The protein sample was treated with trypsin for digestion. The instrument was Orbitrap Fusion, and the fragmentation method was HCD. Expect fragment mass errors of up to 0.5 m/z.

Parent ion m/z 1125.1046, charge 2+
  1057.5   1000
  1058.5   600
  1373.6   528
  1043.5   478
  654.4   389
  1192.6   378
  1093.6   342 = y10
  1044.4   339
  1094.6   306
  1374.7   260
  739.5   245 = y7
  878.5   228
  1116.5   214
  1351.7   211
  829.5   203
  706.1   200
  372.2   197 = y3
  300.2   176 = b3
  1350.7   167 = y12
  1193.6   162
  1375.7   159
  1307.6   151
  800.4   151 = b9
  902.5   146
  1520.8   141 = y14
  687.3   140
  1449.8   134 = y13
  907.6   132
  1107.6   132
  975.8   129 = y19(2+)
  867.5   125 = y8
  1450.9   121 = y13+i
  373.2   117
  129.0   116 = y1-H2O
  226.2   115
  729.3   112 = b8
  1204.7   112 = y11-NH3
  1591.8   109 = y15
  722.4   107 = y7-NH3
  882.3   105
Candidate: GEILGGMAAVEQPEKPAAQPKK (0.90)
Mods: none
Molecular formula: C98H165N27O31S
Calculated monoisotopic mass: 2248.1886 Da
Error: +2.7 ppm
Share of listed intensity explained: 27%
Bond coverage: 9 of 21
Observed mass: 2248.195 Da
Stretches of unproven order: G1-I3, L4-M7, E11-Q12, P13-E14, P16-Q19, P20-K22